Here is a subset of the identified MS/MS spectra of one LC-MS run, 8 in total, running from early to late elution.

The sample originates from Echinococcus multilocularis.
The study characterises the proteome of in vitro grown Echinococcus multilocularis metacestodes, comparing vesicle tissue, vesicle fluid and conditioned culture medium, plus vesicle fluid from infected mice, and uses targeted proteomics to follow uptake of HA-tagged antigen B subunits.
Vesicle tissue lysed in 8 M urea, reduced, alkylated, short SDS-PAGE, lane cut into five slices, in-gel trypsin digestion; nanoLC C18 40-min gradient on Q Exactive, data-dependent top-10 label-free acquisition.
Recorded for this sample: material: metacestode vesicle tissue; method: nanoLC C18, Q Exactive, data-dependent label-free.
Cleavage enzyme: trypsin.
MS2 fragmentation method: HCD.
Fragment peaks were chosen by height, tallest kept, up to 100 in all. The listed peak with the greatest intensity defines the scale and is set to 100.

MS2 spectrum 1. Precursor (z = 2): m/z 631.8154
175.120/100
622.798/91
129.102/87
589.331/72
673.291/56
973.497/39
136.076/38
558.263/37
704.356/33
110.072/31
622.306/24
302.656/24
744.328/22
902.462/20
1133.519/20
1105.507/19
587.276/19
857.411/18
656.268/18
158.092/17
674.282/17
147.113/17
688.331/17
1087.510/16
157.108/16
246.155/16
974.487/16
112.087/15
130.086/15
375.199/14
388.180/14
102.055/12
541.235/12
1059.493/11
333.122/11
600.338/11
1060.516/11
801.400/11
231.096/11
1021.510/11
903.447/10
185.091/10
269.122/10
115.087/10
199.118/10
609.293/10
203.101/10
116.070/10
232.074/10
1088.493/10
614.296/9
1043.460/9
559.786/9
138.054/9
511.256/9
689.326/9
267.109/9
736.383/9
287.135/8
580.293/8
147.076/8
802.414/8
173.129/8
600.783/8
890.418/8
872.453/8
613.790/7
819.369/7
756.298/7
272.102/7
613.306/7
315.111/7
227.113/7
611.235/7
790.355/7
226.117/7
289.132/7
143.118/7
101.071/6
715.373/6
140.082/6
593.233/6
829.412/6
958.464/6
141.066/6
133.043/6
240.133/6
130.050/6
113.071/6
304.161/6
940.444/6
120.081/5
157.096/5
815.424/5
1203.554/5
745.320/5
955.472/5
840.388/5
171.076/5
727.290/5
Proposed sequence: RSQADDALTER with an M+1 precursor 99%
Annotated peaks: [(101.071, "imm Q"), (102.055, "imm E"), (112.087, "imm R-NH3"), (157.108, "y1-H2O"), (158.092, "y1-NH3"), (175.120, "y1"), (203.101, "int. TE-CO"), (227.113, "b2-NH3"), (231.096, "int. TE"), (287.135, "y2-NH3"), (304.161, "y2"), (388.180, "y3-NH3"), (541.235, "b5-NH3"), (558.263, "b5"), (589.331, "y5"), (622.306, "precursor-H2O++"), (622.798, "precursor-NH3++"), (656.268, "b6-NH3"), (673.291, "b6"), (704.356, "y6"), (727.290, "b7-NH3"), (744.328, "b7"), (829.412, "a8"), (840.388, "b8-NH3"), (857.411, "b8"), (890.418, "y8"), (940.444, "b9-H2O"), (958.464, "b9"), (1087.510, "b10"), (1088.493, "y10-NH3"), (1105.507, "y10")]

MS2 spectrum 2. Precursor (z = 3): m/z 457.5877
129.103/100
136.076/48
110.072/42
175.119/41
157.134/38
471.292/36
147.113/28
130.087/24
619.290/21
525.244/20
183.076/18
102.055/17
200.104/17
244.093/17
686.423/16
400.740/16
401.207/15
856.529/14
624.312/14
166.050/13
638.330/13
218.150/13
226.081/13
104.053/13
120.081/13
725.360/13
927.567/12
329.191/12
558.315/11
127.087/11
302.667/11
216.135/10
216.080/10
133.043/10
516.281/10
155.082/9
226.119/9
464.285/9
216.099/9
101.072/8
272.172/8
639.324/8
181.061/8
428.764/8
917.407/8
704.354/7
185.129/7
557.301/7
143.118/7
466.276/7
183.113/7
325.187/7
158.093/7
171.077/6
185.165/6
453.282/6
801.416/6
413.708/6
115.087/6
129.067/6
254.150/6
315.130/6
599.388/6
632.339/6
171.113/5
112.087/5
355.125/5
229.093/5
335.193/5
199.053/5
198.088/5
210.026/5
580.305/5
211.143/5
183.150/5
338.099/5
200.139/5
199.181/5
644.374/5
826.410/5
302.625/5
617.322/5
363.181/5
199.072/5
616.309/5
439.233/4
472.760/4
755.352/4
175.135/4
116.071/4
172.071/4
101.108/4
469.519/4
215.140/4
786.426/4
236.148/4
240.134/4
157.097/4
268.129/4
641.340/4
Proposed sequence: AQNEAGLSKPGVAK with an M+1 precursor 98%
Annotated peaks: [(101.072, "imm Q"), (101.108, "imm K"), (102.055, "imm E"), (129.103, "y1-H2O"), (130.087, "y1-NH3"), (147.113, "y1"), (183.076, "b2-NH3"), (200.104, "b2"), (200.139, "y2-H2O"), (218.150, "y2"), (236.148, "y5++"), (428.764, "y9++"), (464.285, "y10++"), (471.292, "y5"), (599.388, "y6"), (641.340, "y13-NH3++"), (686.423, "y7"), (856.529, "y9"), (927.567, "y10")]

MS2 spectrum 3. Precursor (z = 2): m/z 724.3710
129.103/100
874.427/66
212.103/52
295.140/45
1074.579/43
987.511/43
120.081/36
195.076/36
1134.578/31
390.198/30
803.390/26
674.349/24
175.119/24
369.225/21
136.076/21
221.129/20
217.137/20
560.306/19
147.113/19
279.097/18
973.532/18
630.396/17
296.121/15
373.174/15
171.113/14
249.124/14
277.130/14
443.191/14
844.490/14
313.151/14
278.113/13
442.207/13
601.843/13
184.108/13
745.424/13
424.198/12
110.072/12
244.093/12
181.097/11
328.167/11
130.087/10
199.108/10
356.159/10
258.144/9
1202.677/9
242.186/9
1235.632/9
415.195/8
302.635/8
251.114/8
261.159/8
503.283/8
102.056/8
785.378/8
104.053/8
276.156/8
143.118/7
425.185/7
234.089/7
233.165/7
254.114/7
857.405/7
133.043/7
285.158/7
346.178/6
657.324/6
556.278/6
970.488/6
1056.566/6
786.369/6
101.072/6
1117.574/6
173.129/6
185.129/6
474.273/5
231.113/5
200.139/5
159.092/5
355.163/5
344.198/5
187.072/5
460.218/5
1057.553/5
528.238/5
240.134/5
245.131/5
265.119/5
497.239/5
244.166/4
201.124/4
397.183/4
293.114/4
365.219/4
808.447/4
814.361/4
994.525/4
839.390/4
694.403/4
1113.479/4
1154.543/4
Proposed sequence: NPTFLAENGLNEK with an M+1 precursor 90%
Annotated peaks: [(102.056, "imm E"), (120.081, "imm F"), (129.103, "y1-H2O"), (130.087, "y1-NH3"), (143.118, "int. GL-CO"), (147.113, "y1"), (171.113, "int. GL"), (181.097, "int. PT-H2O"), (184.108, "a2"), (185.129, "int. LA"), (195.076, "b2-NH3"), (199.108, "int. PT"), (212.103, "b2"), (221.129, "int. TF-CO"), (231.113, "int. TF-H2O"), (233.165, "int. FL-CO"), (244.093, "int. EN"), (249.124, "int. TF"), (258.144, "y2-H2O"), (261.159, "int. FL"), (276.156, "y2"), (285.158, "a3"), (295.140, "b3-H2O"), (296.121, "b3-NH3"), (313.151, "b3"), (328.167, "int. PTF-H2O"), (346.178, "int. PTF"), (373.174, "y3-NH3"), (390.198, "y3"), (442.207, "b4-H2O"), (443.191, "b4-NH3"), (460.218, "b4"), (503.283, "y4"), (556.278, "b5-NH3"), (560.306, "y5"), (657.324, "y6-NH3"), (674.349, "y6"), (785.378, "y7-H2O"), (786.369, "y7-NH3"), (803.390, "y7"), (857.405, "y8-NH3"), (874.427, "y8"), (970.488, "y9-NH3"), (987.511, "y9"), (1134.578, "y10"), (1154.543, "b11-NH3"), (1235.632, "y11")]

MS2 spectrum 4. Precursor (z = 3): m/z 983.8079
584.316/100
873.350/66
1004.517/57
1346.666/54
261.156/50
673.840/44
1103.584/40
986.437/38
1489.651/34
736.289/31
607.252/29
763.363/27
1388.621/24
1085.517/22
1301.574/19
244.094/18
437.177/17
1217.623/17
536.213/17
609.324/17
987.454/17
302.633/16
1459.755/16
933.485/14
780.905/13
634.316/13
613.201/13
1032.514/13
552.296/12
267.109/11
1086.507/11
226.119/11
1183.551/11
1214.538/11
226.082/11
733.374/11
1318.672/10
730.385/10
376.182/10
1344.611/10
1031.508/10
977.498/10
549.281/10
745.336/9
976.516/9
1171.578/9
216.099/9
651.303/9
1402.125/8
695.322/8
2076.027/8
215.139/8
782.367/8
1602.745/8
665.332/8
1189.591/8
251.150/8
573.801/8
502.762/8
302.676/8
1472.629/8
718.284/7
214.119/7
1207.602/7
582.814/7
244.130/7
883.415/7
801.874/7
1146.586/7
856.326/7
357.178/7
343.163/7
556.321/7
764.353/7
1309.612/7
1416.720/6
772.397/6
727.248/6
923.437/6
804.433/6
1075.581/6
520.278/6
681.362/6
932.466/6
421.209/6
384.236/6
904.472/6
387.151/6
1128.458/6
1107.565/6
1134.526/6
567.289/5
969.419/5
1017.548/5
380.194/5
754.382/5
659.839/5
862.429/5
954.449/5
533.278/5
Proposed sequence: AELNRPPPEVNEITSSEVLHEAC[Carbamidomethyl]DNK with an M+1 precursor 99%
Annotated peaks: [(214.119, "int. VN"), (215.139, "int. IT"), (216.099, "int. NE-CO"), (226.082, "int. NE-H2O"), (244.094, "int. NE"), (244.130, "y2-NH3"), (251.150, "int. LH"), (261.156, "y2"), (267.109, "int. HE"), (343.163, "int. EVN"), (357.178, "int. ELN"), (376.182, "y3"), (380.194, "int. LHE"), (384.236, "int. LNR"), (421.209, "int. PPPE"), (437.177, "y7++"), (502.762, "b9++"), (520.278, "int. PPPEV"), (536.213, "y4"), (552.296, "b10++"), (556.321, "a5"), (567.289, "b5-NH3"), (584.316, "b5"), (607.252, "y5"), (609.324, "b11++"), (634.316, "int. PPPEVN"), (651.303, "y11++"), (665.332, "b12-NH3++"), (673.840, "b12++"), (681.362, "b6"), (718.284, "y6-H2O"), (730.385, "b13++"), (736.289, "y6"), (745.336, "y13++"), (772.397, "b14-NH3++"), (780.905, "b14++"), (801.874, "y14++"), (856.326, "y7-NH3"), (873.350, "y7"), (932.466, "b17++"), (969.419, "y8-NH3"), (976.516, "a9"), (986.437, "y8"), (1004.517, "b9"), (1085.517, "y9"), (1103.584, "b10"), (1134.526, "y20++"), (1171.578, "b21++"), (1214.538, "y10"), (1217.623, "b11"), (1301.574, "y11"), (1309.612, "y23-NH3++"), (1318.672, "a12"), (1346.666, "b12"), (1388.621, "y12"), (1459.755, "b13"), (1472.629, "y13-NH3"), (1489.651, "y13"), (1602.745, "y14")]

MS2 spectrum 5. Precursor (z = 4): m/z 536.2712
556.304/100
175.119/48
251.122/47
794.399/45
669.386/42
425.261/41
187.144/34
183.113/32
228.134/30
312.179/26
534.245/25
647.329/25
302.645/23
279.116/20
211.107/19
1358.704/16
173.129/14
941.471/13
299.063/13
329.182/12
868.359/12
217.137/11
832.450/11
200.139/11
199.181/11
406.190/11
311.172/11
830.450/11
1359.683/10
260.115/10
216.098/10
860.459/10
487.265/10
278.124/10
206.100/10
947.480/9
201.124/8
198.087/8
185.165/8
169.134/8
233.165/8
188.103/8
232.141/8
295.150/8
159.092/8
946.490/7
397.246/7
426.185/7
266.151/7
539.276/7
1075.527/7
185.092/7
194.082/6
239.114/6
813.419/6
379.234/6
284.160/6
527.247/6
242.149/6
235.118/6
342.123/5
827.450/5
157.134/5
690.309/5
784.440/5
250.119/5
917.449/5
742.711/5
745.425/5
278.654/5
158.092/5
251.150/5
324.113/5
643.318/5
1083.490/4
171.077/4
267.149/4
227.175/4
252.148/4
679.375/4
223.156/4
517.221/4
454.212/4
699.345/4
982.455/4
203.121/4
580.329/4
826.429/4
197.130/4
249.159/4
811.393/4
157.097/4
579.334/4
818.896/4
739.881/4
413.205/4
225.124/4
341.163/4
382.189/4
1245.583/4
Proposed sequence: LNTIGM[Oxidation]HPSVENYLMLHR with an M+1 precursor 99%
Annotated peaks: [(158.092, "y1-NH3"), (175.119, "y1"), (200.139, "a2"), (211.107, "b2-NH3"), (228.134, "b2"), (266.151, "int. PSV-H2O"), (278.654, "y4++"), (284.160, "int. PSV"), (295.150, "y2-NH3"), (311.172, "b3-H2O"), (312.179, "y2"), (329.182, "b3"), (342.123, "int. GM[Oxidation]H"), (382.189, "int. MLH"), (413.205, "int. PSVE"), (425.261, "y3"), (527.247, "int. PSVEN"), (539.276, "y4-NH3"), (556.304, "y4"), (669.386, "y5"), (690.309, "int. PSVENY"), (832.450, "y6"), (946.490, "y7"), (1075.527, "y8")]

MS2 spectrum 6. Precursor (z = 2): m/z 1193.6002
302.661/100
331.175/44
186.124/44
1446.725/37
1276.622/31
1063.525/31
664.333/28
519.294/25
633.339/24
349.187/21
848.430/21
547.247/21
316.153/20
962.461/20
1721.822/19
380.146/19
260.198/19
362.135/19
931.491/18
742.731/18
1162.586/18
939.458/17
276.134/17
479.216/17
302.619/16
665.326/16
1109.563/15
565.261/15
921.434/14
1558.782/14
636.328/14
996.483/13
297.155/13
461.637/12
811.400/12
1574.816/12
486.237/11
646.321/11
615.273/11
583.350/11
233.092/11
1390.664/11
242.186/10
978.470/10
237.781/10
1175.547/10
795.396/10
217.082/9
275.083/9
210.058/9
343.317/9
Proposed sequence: GKYSEVFQGINVTNNTNC[Carbamidomethyl]VIK with an M+1 precursor 99%
Annotated peaks: [(186.124, "b2"), (217.082, "int. SE"), (242.186, "y2-H2O"), (260.198, "y2"), (275.083, "int. NC[Carbamidomethyl]"), (276.134, "int. FQ"), (316.153, "int. SEV"), (331.175, "b3-H2O"), (349.187, "b3"), (362.135, "int. YSE-H2O"), (380.146, "int. YSE"), (479.216, "int. YSEV"), (519.294, "y4"), (547.247, "b5-H2O"), (565.261, "b5"), (633.339, "y5"), (646.321, "b6-H2O"), (664.333, "b6"), (811.400, "b7"), (848.430, "y7"), (921.434, "b8-H2O"), (939.458, "b8"), (962.461, "y8"), (978.470, "b9-H2O"), (996.483, "b9"), (1063.525, "y9"), (1109.563, "b10"), (1162.586, "y10"), (1276.622, "y11"), (1446.725, "y13"), (1574.816, "y14")]

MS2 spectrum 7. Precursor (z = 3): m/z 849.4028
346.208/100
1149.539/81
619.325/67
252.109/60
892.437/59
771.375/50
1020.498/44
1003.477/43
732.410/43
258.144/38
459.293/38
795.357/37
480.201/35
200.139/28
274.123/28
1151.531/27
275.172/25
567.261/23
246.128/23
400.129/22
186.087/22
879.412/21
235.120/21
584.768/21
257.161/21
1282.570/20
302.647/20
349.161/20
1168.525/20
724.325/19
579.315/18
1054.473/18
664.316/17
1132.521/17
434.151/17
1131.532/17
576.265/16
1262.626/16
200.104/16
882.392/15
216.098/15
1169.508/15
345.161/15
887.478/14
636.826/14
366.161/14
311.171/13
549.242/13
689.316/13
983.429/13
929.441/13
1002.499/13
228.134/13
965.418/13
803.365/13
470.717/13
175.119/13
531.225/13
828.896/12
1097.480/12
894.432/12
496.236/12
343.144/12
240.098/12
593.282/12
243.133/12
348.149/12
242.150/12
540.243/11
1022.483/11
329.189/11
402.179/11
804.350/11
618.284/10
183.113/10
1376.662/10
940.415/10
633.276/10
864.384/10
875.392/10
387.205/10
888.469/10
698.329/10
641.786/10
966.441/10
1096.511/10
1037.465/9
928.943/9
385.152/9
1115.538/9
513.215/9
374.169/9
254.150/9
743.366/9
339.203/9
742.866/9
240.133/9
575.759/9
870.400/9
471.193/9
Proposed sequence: MPHNPFASTNANIEQC[Carbamidomethyl]LC[Carbamidomethyl]IAQK with an M+2 precursor 99%
Annotated peaks: [(186.087, "int. NA"), (200.104, "int. AQ"), (200.139, "int. NI-CO"), (216.098, "int. TN"), (228.134, "int. NI"), (235.120, "int. PH"), (243.133, "int. IE"), (246.128, "int. C[Carbamidomethyl]L-CO"), (252.109, "int. HN"), (257.161, "y2-H2O"), (258.144, "y2-NH3"), (274.123, "int. C[Carbamidomethyl]L"), (275.172, "y2"), (345.161, "int. C[Carbamidomethyl]IA"), (346.208, "y3"), (348.149, "b3-H2O"), (349.161, "int. PHN"), (366.161, "b3"), (374.169, "int. ASTN"), (387.205, "int. LC[Carbamidomethyl]I"), (402.179, "int. QC[Carbamidomethyl]L"), (434.151, "int. C[Carbamidomethyl]LC[Carbamidomethyl]"), (459.293, "y4"), (480.201, "b4"), (531.225, "int. IEQC[Carbamidomethyl]"), (540.243, "b10-H2O++"), (549.242, "b10++"), (575.759, "b11-H2O++"), (576.265, "b11-H2O++ iso1"), (584.768, "b11++"), (593.282, "int. PHNPF"), (619.325, "y5"), (633.276, "b12-NH3++"), (641.786, "b12++"), (689.316, "b13-H2O++"), (698.329, "b13++"), (724.325, "b6"), (732.410, "y6"), (795.357, "b7"), (864.384, "b8-H2O"), (882.392, "b8"), (892.437, "y7"), (965.418, "b9-H2O"), (983.429, "b9"), (1003.477, "y8-NH3"), (1020.498, "y8"), (1097.480, "b10"), (1131.532, "y9-H2O"), (1132.521, "y9-NH3"), (1149.539, "y9"), (1168.525, "b11"), (1262.626, "y10"), (1282.570, "b12"), (1376.662, "y11")]

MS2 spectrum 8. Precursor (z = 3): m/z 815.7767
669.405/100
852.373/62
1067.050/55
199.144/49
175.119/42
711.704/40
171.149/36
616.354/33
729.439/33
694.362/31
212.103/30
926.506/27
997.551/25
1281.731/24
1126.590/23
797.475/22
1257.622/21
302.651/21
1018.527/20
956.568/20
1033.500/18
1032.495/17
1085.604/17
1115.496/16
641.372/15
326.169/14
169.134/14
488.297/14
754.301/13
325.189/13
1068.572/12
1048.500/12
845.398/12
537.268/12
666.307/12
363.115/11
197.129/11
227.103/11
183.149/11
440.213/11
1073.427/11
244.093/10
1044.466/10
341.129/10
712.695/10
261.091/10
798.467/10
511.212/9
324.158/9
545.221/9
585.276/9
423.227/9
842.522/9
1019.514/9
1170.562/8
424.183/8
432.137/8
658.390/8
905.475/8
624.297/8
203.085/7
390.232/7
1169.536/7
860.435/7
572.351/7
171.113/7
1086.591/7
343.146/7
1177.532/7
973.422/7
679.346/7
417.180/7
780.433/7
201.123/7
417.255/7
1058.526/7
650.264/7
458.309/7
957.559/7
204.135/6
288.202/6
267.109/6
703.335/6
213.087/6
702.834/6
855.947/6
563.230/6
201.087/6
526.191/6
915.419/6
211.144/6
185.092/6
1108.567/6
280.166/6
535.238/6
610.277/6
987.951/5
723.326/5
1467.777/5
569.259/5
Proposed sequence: VVLPPEVGGEGEPVENLIQANKR with an M+1 precursor 99%
Annotated peaks: [(171.149, "a2"), (175.119, "y1"), (199.144, "b2"), (244.093, "int. GGE"), (324.158, "int. PPE"), (326.169, "int. PEV"), (417.255, "y3"), (423.227, "int. PPEV"), (440.213, "int. PVEN"), (488.297, "y4"), (537.268, "int. PPEVGG"), (569.259, "int. PEVGGE"), (616.354, "y5"), (641.372, "y11++"), (711.704, "y20+++"), (729.439, "y6"), (842.522, "y7"), (855.947, "y16++"), (905.475, "y17++"), (956.568, "y8"), (1018.527, "y19++"), (1058.526, "y20-NH3++"), (1067.050, "y20++"), (1068.572, "y9-NH3"), (1085.604, "y9"), (1126.590, "b22-H2O++"), (1281.731, "y11"), (1467.777, "y13")]